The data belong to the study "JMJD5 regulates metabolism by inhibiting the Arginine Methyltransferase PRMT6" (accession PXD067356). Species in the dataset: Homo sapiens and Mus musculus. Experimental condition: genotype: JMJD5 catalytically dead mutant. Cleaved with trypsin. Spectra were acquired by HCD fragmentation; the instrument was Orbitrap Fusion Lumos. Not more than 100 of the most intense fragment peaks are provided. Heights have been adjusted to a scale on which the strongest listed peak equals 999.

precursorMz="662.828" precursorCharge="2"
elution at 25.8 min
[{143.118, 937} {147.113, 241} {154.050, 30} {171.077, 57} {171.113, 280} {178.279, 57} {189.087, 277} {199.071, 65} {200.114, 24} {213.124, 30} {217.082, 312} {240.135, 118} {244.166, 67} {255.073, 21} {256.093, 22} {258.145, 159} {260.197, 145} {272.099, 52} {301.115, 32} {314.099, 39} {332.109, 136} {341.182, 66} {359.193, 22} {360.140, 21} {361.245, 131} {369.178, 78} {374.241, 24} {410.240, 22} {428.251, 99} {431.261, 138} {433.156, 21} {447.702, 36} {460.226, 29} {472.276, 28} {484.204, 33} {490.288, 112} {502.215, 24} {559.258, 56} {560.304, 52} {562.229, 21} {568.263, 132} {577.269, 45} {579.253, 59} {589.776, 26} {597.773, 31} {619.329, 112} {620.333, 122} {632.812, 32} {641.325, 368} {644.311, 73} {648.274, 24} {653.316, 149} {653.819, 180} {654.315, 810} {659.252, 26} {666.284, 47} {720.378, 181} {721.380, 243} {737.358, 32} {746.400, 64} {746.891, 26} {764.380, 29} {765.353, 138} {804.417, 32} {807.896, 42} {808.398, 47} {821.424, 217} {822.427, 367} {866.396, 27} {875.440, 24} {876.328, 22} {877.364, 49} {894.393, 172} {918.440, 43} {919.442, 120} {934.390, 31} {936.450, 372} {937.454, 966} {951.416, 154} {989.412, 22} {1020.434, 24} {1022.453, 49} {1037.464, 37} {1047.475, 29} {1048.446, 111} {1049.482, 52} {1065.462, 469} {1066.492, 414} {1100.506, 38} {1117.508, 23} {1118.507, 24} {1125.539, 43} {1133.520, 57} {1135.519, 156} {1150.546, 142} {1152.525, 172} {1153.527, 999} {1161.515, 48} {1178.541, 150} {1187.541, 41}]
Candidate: (+43.01)-RSYESVEGNIK (prob. 55%)
Observed mass: 1323.641 Da
Peak labels: 147.113 (y1), 200.114 (b1), 260.197 (y2), 301.115 (int. EGN), 374.241 (y3), 431.261 (y4), 447.702 (b7^2+), 560.304 (y5), 562.229 (b4-17), 579.253 (b4), 589.776 (b10^2+), 648.274 (b5-18), 653.819 (precursor-18^2+), 654.315 (precursor-17^2+), 666.284 (b5), 737.358 (a6), 746.400 (y7), 765.353 (b6), 866.396 (a7), 875.440 (y8), 877.364 (b7-17), 894.393 (b7), 934.390 (b8-17), 951.416 (b8), 1037.464 (a9), 1065.462 (b9), 1125.539 (y10), 1150.546 (a10), 1161.515 (b10-17), 1178.541 (b10)